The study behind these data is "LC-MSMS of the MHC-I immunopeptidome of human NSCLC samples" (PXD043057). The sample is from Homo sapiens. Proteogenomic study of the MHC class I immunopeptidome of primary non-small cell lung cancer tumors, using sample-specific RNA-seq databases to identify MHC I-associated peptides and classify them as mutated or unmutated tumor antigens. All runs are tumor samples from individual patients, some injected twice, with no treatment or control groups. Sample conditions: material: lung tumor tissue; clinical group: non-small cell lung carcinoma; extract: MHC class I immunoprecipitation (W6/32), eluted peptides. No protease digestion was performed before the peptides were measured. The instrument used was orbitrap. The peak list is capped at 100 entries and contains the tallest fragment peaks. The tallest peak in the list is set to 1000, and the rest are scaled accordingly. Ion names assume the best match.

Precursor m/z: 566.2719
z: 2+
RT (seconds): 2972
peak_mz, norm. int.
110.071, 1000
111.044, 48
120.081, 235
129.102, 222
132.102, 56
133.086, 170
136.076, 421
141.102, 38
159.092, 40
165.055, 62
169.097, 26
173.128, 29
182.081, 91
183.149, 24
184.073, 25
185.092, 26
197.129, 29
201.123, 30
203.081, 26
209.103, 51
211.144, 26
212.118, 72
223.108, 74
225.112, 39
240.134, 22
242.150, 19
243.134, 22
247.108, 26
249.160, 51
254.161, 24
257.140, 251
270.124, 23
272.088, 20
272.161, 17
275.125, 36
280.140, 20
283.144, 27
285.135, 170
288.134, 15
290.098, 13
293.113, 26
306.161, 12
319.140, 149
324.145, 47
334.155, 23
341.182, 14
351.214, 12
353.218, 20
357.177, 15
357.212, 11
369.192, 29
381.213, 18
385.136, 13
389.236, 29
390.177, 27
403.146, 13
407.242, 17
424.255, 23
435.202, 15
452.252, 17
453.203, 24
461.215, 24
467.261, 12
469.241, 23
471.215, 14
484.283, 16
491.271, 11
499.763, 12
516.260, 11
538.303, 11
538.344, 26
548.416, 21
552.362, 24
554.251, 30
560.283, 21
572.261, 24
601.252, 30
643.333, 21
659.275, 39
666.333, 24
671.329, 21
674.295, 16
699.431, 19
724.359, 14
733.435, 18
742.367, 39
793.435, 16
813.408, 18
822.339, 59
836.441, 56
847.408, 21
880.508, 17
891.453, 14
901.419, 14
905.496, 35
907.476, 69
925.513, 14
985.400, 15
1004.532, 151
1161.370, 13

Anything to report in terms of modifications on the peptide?
Nope.

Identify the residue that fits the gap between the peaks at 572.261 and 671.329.
Observed 99.068, residue mass 99.068, matched to valine (V).

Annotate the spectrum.
y1 +Y at 182.081 | y2 +H at 319.140 | y3 +A at 390.177 | y4 +A at 461.215 | y5 +V at 560.283 | y7 +WT at 847.408 | b2 +HF at 285.135 | b3 +W at 471.215 | b4 +T at 572.261 | b5 +V at 671.329 | b6 +A at 742.367 | b7 +A at 813.408 | b3-H2O at 453.203 | b4-H2O at 554.251 | b6-H2O at 724.359 | a2 at 257.140 | a5 at 643.333 | internal-TV-CO at 173.128 | internal-TV at 201.123 | internal-AH at 209.103 | internal-VAA at 242.150 | internal-WT-H2O at 270.124 | internal-TVA at 272.161 | internal-AAH at 280.140 | internal-WT at 288.134 | internal-FW-CO at 306.161 | internal-FW at 334.155 | internal-FWT at 435.202 | immonium H at 110.071 | immonium F at 120.081 | immonium Y at 136.076 | immonium W at 159.092

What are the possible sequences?
HFWTVAAHY [very high, 99%]